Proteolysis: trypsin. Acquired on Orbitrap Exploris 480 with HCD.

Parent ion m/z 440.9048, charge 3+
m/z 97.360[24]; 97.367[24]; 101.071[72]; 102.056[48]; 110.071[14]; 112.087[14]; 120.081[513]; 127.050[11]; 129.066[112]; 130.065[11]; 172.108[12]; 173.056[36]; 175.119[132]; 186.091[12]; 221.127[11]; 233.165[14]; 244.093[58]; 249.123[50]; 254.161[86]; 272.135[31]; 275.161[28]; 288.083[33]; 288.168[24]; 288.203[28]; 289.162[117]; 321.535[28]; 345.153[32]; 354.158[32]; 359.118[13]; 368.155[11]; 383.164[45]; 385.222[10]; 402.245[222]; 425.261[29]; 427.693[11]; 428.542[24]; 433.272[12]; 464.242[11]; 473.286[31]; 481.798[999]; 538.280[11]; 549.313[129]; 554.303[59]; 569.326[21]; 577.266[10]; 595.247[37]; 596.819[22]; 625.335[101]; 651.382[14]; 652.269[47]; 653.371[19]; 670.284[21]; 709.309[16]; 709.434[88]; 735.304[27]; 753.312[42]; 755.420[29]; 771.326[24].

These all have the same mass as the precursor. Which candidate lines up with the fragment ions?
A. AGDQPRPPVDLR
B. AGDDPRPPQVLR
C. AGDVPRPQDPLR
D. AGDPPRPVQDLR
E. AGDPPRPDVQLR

The answer is B.

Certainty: near certain
Fragment ions: 101.071 a2, 112.087 immonium R-NH3, 129.066 b2, 173.056 internal-GD, 175.119 y1, 244.093 b3, 254.161 internal-PR, 288.083 internal-GDD, 288.203 y2, 359.118 b4, 433.272 y7²⁺, 473.286 y8-NH3²⁺, 481.798 y8²⁺, 595.247 b6-NH3, 596.819 y10²⁺, 625.335 y11²⁺, 709.434 y6
Probable co-eluting peptide: EDRPDGTFLNR [z=3] - 289.162 y2, 402.245 y3, 549.313 y4, 670.284 b6, 771.326 b7